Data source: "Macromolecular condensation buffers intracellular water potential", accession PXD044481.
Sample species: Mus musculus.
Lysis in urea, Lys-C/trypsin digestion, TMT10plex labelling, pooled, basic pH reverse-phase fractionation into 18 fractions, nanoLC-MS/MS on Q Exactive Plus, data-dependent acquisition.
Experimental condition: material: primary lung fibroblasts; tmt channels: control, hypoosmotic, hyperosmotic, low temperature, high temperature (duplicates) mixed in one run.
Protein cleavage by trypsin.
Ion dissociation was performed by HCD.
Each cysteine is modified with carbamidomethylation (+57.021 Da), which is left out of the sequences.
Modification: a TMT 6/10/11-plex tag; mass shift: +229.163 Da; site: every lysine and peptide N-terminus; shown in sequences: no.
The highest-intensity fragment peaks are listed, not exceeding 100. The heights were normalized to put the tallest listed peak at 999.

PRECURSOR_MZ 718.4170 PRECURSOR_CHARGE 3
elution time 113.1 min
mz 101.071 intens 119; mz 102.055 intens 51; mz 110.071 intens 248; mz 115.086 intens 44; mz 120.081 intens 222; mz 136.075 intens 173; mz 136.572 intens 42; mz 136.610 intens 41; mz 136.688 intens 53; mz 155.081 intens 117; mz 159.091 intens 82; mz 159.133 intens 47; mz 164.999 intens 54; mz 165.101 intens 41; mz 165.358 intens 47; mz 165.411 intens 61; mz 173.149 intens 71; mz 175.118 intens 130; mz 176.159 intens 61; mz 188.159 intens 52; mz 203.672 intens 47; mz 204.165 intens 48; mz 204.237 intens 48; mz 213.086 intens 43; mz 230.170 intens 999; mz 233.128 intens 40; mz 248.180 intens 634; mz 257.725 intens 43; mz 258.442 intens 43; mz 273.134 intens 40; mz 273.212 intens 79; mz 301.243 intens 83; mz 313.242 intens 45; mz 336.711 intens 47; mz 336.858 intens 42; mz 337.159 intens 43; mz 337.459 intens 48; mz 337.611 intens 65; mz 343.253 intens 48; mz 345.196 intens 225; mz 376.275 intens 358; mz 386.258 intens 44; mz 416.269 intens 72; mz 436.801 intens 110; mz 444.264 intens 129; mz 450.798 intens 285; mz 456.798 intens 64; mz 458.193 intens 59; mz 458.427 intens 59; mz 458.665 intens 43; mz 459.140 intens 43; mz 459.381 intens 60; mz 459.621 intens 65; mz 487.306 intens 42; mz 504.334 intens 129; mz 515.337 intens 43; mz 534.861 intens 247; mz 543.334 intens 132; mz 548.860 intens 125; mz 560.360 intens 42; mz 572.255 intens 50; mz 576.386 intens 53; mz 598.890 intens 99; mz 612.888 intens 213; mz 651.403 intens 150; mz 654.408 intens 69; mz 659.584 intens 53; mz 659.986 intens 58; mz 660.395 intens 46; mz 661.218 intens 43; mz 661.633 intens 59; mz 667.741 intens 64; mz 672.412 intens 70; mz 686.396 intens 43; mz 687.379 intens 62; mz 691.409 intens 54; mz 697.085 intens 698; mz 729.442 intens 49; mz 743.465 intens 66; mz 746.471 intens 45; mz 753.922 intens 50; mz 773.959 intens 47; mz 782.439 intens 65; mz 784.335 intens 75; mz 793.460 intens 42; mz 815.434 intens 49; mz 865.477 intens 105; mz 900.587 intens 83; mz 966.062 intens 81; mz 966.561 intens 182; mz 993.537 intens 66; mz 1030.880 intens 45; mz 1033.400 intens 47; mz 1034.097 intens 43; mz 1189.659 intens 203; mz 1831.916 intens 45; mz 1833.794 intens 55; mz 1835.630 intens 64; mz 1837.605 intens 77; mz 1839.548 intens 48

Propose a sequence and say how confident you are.
DVVKPVQM[Oxidation]MFQK
ID confidence: almost certain

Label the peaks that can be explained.
- 101.071: immonium Q
- 120.081: immonium F
- 230.170: cleaved tag
- 345.196: b1
- 376.275: y1
- 416.269: a2
- 444.264: b2
- 450.798: b4^2
- 487.306: y2-17
- 504.334: y2
- 515.337: a3
- 543.334: b3
- 548.860: b6^2
- 612.888: b7^2
- 651.403: y3
- 697.085: p-64^3
- 782.439: y4
- 865.477: y5-64
- 900.587: b4
- 993.537: y6-64
- 1189.659: y8-64

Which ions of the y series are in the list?
y1, y2, y3 and y4.